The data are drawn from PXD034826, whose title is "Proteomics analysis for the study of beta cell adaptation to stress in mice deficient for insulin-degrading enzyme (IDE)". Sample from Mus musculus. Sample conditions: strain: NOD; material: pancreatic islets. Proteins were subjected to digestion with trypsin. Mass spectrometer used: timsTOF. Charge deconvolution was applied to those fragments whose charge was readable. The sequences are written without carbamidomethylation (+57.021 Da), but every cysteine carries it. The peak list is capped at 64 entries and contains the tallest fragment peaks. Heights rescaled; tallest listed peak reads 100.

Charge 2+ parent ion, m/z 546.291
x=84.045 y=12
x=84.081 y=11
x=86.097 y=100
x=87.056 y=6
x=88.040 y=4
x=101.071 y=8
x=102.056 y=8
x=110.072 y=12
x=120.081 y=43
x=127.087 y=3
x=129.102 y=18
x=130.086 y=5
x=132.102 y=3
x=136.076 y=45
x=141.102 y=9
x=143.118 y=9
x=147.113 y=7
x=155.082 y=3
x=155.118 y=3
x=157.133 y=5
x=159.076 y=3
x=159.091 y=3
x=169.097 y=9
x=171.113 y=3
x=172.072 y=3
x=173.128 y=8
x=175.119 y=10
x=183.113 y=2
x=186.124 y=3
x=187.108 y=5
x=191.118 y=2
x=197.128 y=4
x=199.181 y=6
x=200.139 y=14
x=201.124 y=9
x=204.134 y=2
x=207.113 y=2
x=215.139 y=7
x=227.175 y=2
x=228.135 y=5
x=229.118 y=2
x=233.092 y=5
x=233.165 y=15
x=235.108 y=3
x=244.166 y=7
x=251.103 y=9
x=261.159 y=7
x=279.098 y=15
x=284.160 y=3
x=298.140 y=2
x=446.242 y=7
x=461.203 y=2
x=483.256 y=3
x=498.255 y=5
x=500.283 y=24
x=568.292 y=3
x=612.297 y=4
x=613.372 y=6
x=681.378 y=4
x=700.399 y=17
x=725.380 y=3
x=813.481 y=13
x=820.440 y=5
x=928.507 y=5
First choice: YDLSLPVER (very high, 99%)
Mods: none
Molecular formula: C49H78N12O16
Matched intensity: 51%
Protein's organism: Mus musculus
Observed mass: 1090.567 Da
Residues the ladder does not order: P6-E8
Explained peaks:
y_1 175.119
y_4 500.283
y_5 613.372
y_6 700.399
y_7 813.481
y_8 928.507
b_2 279.098
y_4-NH3 483.256
b_4-H2O 461.203
a_2 251.103
internal-LS-CO 173.128
internal-LS-H2O 183.113
internal-PV 197.128
internal-LS 201.124
internal-DL 229.118
imm. E-H2O 84.045
imm. L/I 86.097
imm. D 88.040
imm. E 102.056
imm. Y 136.076